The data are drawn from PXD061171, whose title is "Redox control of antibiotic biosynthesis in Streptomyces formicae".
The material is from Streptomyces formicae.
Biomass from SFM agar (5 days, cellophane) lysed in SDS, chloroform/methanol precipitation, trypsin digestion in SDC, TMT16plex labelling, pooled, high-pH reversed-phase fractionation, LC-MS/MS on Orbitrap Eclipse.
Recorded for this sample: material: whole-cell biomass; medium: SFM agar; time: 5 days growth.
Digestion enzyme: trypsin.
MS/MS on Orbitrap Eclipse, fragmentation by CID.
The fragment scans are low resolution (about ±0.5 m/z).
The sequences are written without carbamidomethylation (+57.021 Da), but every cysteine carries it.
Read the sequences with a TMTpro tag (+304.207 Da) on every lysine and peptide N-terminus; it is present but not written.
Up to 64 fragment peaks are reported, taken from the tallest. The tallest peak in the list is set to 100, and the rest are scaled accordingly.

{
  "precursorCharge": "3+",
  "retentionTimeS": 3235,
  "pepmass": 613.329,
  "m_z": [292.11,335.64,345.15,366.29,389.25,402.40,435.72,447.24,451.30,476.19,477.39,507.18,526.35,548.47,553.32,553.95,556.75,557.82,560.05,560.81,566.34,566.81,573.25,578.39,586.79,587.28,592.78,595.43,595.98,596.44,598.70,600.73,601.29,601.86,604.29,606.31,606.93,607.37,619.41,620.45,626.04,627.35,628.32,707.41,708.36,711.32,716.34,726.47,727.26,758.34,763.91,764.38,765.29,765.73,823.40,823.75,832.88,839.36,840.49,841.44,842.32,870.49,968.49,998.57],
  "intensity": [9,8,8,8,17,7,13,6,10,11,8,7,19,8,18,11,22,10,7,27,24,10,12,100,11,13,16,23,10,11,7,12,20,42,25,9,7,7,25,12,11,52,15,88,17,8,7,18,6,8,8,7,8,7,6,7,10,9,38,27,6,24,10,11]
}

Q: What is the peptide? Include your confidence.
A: ATTEYQNVTHTLR, probability 0.99

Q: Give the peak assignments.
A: 578.39 b3 | 707.41 b4 | 627.35 y5 | 840.49 y7 | 841.44 y7 M+1 | 870.49 b5 | 566.34 y9^2 | 556.75 b7^2 | 526.35 y4 | 726.47 y6 | 708.36 b4 M+1 | 389.25 y3 | 628.32 y5 M+1 | 998.57 b6 | 968.49 y8 | 606.31 b8^2 | 716.34 b10-18^2

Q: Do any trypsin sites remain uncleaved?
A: No.

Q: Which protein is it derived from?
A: Lipoprotein (KY5_4670c, A0A291QDP4), residues 193 to 205.

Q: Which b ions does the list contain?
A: b3, b4, b5, b6, b7 and b8.

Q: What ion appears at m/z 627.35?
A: The identity of the m/z 627.35 peak is y5: the last 5 residues (THTLR), charge 1+.